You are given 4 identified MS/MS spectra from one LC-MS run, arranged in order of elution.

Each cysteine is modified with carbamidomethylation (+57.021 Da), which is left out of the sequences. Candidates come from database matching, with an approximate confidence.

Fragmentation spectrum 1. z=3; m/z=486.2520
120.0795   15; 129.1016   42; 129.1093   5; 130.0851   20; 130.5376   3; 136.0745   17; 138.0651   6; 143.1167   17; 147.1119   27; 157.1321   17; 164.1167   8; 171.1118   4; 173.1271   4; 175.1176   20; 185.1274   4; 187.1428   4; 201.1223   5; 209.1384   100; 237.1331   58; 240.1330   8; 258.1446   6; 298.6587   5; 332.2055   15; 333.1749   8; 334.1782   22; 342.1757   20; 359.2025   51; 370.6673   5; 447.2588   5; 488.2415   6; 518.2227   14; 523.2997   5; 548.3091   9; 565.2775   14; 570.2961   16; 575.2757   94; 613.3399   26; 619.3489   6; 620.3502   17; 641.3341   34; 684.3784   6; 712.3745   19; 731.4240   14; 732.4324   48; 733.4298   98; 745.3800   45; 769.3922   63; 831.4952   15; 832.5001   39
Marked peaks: 120.08 -> b2-NH3(2+); 175.12 -> y1; 240.13 -> GIS-H2O internal; 258.14 -> GIS internal; 342.18 -> y3-NH3; 359.20 -> y3; 488.24 -> y4; 570.30 -> b5; 575.28 -> y5; 613.34 -> a6; 641.33 -> b6; 684.38 -> a7; 712.37 -> b7; 745.38 -> y7; 769.39 -> b8
Best hit: VRAENAAGISEPSR
Probability correct: 99%
Formula: C59H101N21O22
Intensity explained: 39%
Precursor neutral mass: 1455.734 Da

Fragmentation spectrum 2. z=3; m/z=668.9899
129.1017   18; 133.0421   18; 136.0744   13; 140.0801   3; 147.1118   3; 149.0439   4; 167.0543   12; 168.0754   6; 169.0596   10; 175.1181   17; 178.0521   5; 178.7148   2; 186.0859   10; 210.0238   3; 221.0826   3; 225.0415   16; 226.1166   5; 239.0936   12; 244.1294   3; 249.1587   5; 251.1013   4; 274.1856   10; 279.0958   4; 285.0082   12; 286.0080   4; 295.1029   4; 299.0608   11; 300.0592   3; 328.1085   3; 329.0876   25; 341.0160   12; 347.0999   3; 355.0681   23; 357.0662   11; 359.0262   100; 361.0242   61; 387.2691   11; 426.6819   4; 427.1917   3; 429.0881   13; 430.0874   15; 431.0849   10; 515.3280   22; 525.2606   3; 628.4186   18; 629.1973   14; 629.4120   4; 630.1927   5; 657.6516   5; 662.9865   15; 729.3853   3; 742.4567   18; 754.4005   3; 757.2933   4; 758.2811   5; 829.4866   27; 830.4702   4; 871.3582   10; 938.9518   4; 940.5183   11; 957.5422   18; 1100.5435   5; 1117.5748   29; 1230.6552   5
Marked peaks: 133.04 -> Imm-C(cam); 168.08 -> b2-H2O; 169.06 -> b2-NH3; 175.12 -> y1; 186.09 -> b2; 244.13 -> DK internal; 274.19 -> y2; 328.11 -> b3-H2O; 329.09 -> b3-NH3; 347.10 -> CGE internal; 387.27 -> y3; 515.33 -> y4; 628.42 -> y5; 629.20 -> b6-H2O; 662.99 -> precursor-H2O(3+); 742.46 -> y6; 757.29 -> b7-H2O; 758.28 -> b7-NH3; 829.49 -> y7; 871.36 -> b8-NH3; 938.95 -> y16(2+); 940.52 -> y8-NH3; 957.54 -> y8; 1100.54 -> y9-NH3; 1117.57 -> y9; 1230.66 -> y10
Best hit: QGCGEDKICQSNLQLVR
Probability correct: 99%
Formula: C80H137N27O29S2
Intensity explained: 43%
Precursor neutral mass: 2003.948 Da

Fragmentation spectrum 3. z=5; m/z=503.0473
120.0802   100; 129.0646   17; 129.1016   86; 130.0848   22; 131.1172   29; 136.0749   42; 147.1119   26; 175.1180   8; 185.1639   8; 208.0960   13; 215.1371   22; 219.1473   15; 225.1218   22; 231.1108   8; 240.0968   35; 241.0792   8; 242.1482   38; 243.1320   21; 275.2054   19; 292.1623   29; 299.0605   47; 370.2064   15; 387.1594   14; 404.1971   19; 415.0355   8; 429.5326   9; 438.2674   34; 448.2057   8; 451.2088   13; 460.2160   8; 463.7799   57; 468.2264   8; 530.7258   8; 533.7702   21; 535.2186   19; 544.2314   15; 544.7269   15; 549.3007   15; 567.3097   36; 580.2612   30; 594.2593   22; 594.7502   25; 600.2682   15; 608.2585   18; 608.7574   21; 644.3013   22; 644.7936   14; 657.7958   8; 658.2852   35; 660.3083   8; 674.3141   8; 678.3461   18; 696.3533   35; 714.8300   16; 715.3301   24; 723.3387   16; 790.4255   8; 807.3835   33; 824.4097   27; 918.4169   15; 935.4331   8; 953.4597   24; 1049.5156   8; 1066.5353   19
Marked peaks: 120.08 -> Imm-F; 129.10 -> y1-H2O; 130.08 -> y1-NH3; 136.07 -> Imm-Y; 147.11 -> y1; 215.14 -> LE-CO internal; 225.12 -> b2-NH3; 242.15 -> b2; 243.13 -> LE internal; 275.21 -> y2; 292.16 -> YK internal; 370.21 -> b3; 404.20 -> y6-NH3(2+); 438.27 -> y3; 468.23 -> y7-H2O(2+); 533.77 -> y8(2+); 549.30 -> y4-H2O; 567.31 -> y4; 600.27 -> b9(2+); 678.35 -> y5-H2O; 696.35 -> y5; 714.83 -> b11-NH3(2+); 715.33 -> b11-NH3(2+)+i; 723.34 -> b11(2+); 807.38 -> y6-NH3; 824.41 -> y6; 935.43 -> y7-H2O; 953.46 -> y7; 1049.52 -> y8-NH3; 1066.54 -> y8
Best hit: LQQFFNHHM(ox)FVLEQEEYKK
Probability correct: 99%
Formula: C116H167N29O32S
Intensity explained: 58%
Precursor neutral mass: 2510.200 Da

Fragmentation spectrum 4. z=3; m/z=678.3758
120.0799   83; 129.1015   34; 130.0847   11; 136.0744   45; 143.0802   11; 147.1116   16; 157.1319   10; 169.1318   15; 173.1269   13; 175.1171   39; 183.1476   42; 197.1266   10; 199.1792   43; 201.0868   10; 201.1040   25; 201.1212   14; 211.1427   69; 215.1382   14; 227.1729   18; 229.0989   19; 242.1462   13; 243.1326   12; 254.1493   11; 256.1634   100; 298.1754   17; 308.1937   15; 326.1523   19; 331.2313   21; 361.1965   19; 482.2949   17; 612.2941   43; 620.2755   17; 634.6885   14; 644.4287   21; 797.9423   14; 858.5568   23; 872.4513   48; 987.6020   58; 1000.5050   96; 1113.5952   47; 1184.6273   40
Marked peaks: 120.08 -> Imm-F; 169.13 -> PV-CO internal; 173.13 -> VT-CO internal; 175.12 -> y1; 183.15 -> PL-CO internal; 197.13 -> PV internal; 201.10 -> a2; 201.12 -> VT internal; 211.14 -> PL internal; 215.14 -> TL internal; 229.10 -> b2; 298.18 -> PVT internal; 308.19 -> PPL internal; 326.15 -> b3; 361.20 -> y2; 482.29 -> PVTLA internal; 612.29 -> y4; 797.94 -> y14(2+); 872.45 -> y6; 1000.51 -> y8; 1113.60 -> y9; 1184.63 -> y10
Best hit: MPPLPVTLALGAFLNHWR
Probability correct: 99%
Formula: C97H149N25O21S
Intensity explained: 60%
Precursor neutral mass: 2032.106 Da

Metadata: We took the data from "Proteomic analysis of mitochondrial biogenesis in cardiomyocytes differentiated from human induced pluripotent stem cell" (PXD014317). The study's record names Homo sapiens and Mus musculus. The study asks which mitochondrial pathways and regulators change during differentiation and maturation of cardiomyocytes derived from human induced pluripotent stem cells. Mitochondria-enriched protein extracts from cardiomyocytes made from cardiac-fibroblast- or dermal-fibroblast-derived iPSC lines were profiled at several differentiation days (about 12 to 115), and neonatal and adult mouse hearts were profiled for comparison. Recorded for this sample: material: iPSC-derived cardiomyocytes; time: day 115 of differentiation; extract: mitochondria-enriched protein extract. Proteins were proteolysed with trypsin. MS used: Q Exactive.